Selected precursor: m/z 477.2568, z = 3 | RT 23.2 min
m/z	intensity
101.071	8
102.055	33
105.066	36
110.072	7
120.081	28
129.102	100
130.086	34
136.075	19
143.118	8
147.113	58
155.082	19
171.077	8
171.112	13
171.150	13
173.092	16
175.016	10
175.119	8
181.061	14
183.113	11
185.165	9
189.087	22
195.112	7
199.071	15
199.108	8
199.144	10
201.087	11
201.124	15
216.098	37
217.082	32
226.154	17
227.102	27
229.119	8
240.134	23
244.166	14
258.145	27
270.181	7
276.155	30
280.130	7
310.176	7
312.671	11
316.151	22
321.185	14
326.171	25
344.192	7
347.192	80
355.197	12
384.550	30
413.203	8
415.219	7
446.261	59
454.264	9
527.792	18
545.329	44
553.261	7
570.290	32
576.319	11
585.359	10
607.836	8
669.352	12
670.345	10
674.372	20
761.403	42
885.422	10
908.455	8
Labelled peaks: 101.071 = Imm-Q | 102.055 = Imm-E | 129.102 = y1-H2O | 130.086 = y1-NH3 | 143.118 = int VA-CO | 147.113 = y1 | 171.112 = int VA | 171.150 = int VV-CO | 173.092 = int AE-CO | 189.087 = int SE-CO | 199.071 = b2-NH3 | 199.108 = int PE-CO | 199.144 = int VV | 201.087 = int AE | 201.124 = int EV-CO | 216.098 = b2 | 217.082 = int SE | 226.154 = int KP | 227.102 = int PE | 229.119 = int EV | 258.145 = y2-H2O | 270.181 = int VVA | 276.155 = y2 | 316.151 = int EVS | 326.171 = int PEV | 344.192 = b3 | 347.192 = y3 | 355.197 = int KPE | 413.203 = int PEVS | 415.219 = int VSEV | 446.261 = y4 | 454.264 = int KPEV | 545.329 = y5 | 553.261 = b5-NH3 | 570.290 = b5 | 607.836 = y11^2+ | 669.352 = b6 | 674.372 = y6 | 761.403 = y7
Proposed peptides: {"SQKPEVSEVVAEK": "secure"}
Intensity explained: 73% | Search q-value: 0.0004 | From protein: Stretchin-Mlck, isoform U (Strn-Mlck, A0A0B4KG35) | Taxon: Drosophila melanogaster

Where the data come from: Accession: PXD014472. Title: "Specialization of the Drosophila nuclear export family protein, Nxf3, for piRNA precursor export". The biological source of the sample is Drosophila melanogaster. Experimental condition: strain: w1118; material: ovary; genotype: wild type (control); time: 3-5 days old; treatment: Nxf3 immunoprecipitation; extract: anti-Nxf3 immunoprecipitate, on-bead trypsin digest. The digesting enzyme was trypsin. Fragmentation was carried out by HCD, with Q Exactive HF as the instrument.